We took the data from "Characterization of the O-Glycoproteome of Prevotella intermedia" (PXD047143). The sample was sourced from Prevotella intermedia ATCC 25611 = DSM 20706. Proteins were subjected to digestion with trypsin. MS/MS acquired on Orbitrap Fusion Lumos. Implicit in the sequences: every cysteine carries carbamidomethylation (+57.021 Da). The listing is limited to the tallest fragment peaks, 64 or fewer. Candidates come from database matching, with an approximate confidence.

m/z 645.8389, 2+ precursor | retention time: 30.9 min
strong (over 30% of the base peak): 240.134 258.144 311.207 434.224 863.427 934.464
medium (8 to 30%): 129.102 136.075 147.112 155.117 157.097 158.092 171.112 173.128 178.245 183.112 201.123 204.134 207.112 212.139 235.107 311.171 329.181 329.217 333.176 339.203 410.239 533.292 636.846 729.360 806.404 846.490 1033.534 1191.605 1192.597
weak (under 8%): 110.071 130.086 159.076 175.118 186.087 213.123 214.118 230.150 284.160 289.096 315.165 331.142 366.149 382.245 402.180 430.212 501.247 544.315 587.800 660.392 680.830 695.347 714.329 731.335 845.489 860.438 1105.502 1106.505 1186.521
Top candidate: VGTVAGCIVTEGK - confident
Modified residues: only the fixed ones | Monoisotopic mass: 1289.6649 Da | Intensity explained: 65% | Cleavages seen: 11 of 12 | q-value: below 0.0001 | Order taken from the database: C7-I8
Peak identities:
m/z 129.102: a2
m/z 130.086: y1-NH3
m/z 147.112: y1
m/z 157.097: b2
m/z 159.076: internal-GT
m/z 171.112: internal-VA
m/z 173.128: internal-TV-CO
m/z 183.112: internal-TV-H2O
m/z 201.123: internal-TV
m/z 204.134: y2
m/z 230.150: a3
m/z 240.134: b3-H2O
m/z 258.144: b3
m/z 289.096: internal-AGC
m/z 315.165: y3-H2O
m/z 329.181: internal-GTVA
m/z 331.142: internal-GCI
m/z 333.176: y3
m/z 339.203: b4-H2O
m/z 402.180: internal-AGCI
m/z 410.239: b5-H2O
m/z 430.212: internal-GCIV
m/z 434.224: y4
m/z 533.292: y5
m/z 806.404: y7
m/z 863.427: y8
m/z 934.464: y9
m/z 1033.534: y10
m/z 1191.605: y12